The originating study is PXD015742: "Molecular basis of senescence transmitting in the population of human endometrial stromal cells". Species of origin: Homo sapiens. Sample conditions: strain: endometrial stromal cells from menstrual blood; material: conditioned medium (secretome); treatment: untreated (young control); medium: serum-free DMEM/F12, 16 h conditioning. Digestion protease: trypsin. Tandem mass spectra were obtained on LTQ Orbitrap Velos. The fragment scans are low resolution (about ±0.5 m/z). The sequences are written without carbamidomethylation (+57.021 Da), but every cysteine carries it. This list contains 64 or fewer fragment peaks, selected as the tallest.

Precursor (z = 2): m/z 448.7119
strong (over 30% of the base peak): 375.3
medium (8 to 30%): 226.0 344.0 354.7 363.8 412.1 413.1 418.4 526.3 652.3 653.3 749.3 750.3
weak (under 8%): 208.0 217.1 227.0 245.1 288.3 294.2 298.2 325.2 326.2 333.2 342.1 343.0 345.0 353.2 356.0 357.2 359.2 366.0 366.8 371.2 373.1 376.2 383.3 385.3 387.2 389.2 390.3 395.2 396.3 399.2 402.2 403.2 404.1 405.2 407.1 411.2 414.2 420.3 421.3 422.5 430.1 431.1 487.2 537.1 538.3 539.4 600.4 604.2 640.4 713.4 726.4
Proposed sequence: unknown
Observed mass: 895.409 Da